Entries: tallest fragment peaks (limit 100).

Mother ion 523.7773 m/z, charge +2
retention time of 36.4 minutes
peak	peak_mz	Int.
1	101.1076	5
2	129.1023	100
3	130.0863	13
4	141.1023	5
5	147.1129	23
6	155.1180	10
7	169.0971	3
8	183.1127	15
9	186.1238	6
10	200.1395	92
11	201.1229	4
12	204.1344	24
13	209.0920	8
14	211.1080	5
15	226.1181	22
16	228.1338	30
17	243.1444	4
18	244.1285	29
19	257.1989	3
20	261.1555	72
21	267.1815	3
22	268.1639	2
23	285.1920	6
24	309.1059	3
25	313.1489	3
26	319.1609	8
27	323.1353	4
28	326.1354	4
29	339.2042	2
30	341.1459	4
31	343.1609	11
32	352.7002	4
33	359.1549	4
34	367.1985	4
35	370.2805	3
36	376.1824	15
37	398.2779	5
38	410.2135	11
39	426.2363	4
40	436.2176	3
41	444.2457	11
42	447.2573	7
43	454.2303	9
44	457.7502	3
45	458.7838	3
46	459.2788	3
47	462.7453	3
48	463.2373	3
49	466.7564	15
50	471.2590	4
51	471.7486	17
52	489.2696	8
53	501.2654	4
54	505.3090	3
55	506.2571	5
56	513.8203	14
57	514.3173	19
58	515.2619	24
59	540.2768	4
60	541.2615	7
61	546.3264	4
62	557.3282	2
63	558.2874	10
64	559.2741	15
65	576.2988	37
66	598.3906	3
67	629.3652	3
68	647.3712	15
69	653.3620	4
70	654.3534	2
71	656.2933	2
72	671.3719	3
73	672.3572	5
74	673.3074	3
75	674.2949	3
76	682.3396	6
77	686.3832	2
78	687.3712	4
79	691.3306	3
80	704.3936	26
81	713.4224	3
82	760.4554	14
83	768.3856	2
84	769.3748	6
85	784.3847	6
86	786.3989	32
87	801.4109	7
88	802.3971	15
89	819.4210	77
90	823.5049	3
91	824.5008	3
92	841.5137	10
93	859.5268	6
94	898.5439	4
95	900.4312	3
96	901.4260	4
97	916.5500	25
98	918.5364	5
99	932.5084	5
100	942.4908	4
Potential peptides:
* NLDKSIDNK	0.70
* NLDKSIN[+0.9840]NK	0.20
Ion assignments under the best match:
y1-H2O 129.1023
a2 200.1395
y7 819.4210
y2 261.1555
y5 576.2988
b7 786.3989
b2 228.1338
y2-NH3 244.1285
y6 704.3936
precursor-NH3++ 515.2619
y1 147.1129
y3 376.1824
y8++ 466.7564
y5-NH3 559.2741
y7-NH3 802.3971
int. SI-H2O 183.1127
y1-NH3 130.0863
int. LDKS 444.2457
b3 343.1609
y7++ 410.2135
b5 558.2874
b4-NH3 454.2303
y4 489.2696
b5-NH3 541.2615
y7-H2O 801.4109
b7-NH3 769.3748
b2-NH3 211.1080
y8 932.5084
immonium K 101.1076
b4 471.2590
y3-NH3 359.1549
y6++ 352.7002
b6-H2O 653.3620
int. SI 201.1229
b3-NH3 326.1354
y2-H2O 243.1444
y6-NH3 687.3712
b5-H2O 540.2768
y8-H2O++ 457.7502
b6 671.3719
y6-H2O 686.3832
b7-H2O 768.3856
Another precursor seems to contribute: KGVITVKDGK/2 at m/z 522.82, with b2 186.1238, y2 204.1344, b3 285.1920, y3 319.1609, b4 398.2779, y4 447.2573, y5 546.3264, b6 598.3906, y6 647.3712, y7 760.4554, b8 841.5137, y8 859.5268, y9 916.5500

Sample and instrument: The sample derives from Homo sapiens. Conditions of this sample: strain: HCC1143; material: cells; extract: HLA class I bound peptides (immunoprecipitation); method: Q Exactive. Fragmentation mode: HCD.